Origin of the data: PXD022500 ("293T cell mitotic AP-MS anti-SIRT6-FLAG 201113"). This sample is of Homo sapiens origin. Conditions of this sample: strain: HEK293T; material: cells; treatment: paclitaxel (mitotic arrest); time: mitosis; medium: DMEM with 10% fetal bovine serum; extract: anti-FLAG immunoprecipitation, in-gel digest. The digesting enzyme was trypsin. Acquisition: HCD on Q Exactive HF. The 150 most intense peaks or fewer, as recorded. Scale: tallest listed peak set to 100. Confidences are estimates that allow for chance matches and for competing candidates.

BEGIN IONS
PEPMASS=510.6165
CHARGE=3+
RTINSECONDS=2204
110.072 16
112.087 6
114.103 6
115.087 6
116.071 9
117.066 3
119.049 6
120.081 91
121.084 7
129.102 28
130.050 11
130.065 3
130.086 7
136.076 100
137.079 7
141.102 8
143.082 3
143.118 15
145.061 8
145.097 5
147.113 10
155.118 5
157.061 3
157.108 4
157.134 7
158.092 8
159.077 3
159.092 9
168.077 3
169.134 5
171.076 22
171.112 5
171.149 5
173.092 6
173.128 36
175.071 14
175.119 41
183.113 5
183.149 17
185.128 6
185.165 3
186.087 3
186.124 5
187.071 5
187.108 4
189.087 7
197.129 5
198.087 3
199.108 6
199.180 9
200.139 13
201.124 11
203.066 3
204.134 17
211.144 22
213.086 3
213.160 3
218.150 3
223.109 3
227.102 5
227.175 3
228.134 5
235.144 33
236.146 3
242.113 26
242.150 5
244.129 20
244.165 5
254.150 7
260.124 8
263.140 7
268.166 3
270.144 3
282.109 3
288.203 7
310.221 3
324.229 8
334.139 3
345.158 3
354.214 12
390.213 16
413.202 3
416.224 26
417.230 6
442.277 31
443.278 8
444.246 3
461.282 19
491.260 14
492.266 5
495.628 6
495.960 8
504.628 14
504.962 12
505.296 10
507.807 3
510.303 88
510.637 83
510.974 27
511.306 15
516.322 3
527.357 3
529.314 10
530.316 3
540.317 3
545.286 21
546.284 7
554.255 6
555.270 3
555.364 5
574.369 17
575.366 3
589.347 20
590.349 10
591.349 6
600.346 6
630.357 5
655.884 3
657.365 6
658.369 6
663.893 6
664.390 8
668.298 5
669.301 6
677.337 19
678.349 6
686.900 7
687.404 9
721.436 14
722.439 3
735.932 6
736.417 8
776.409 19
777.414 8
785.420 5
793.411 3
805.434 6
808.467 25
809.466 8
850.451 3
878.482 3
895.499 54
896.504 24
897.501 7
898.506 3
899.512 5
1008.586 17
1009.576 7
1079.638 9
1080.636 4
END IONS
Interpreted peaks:
175.119: y1
461.282: y3
574.369: y4
721.436: y5
808.467: y6
895.499: y7
1008.586: y8
540.317: y9++
263.140: b2
157.108: y1-H2O
158.092: y1-NH3
878.482: y7-NH3
235.144: a2
242.113: int(STA-H2O)
260.124: int(STA)
112.087: imm R-NH3
120.081: imm F
136.076: imm Y
121.084: imm F isotope
137.079: imm Y isotope
236.146: a2 isotope
722.439: y5 isotope
809.466: y6 isotope
896.504: y7 isotope
897.501: y7 2nd isotope
898.506: y7 3rd isotope
Leading candidate: VYSTALSSFLTK[+57.0215]R
Probability correct: 75%
Next best: another sequence or form (25%)
Precursor neutral mass: 1528.828 Da